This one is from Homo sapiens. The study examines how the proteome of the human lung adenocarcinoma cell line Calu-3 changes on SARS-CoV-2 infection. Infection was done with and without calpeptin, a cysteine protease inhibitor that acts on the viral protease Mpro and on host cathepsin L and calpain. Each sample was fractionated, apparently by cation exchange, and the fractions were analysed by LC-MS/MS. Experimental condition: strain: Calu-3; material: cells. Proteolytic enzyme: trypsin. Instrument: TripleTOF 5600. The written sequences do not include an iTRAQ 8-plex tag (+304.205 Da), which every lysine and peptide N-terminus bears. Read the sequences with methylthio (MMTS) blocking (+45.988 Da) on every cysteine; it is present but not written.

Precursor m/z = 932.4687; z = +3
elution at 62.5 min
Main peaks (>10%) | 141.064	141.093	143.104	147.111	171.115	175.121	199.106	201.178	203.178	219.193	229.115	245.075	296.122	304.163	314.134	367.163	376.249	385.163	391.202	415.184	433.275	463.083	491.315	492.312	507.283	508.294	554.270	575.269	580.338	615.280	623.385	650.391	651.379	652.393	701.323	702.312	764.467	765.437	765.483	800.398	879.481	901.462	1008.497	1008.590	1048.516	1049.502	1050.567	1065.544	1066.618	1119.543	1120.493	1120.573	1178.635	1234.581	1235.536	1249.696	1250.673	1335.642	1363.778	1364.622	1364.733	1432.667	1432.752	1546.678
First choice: AGFALDEGIANPTDAFTVFYSER
Estimated confidence: very strong, 99%
Chemical formula: C120[13C]7H187N30[15N]O40
Calculated mass: 2794.3757 Da
Matched intensity: 54%
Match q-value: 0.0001
Organism: Homo sapiens
Residues whose order the peaks leave open: E7-G8, F16-T17, F19-S21
Ions assigned: {"internal GI": 171.12, "y1": 175.12, "y2": 304.16, "internal PTD": 314.13, "b1": 376.25, "internal LDEG": 415.18, "b2": 433.28, "b3": 580.34, "a4": 623.39, "b4": 651.38, "y5": 701.32, "b5": 764.47, "y6": 800.40, "b6": 879.48, "y8": 1048.52, "b8": 1065.54, "y9": 1119.54, "b9": 1178.64, "y10": 1234.58, "b10": 1249.70, "y11": 1335.64, "y12": 1432.67}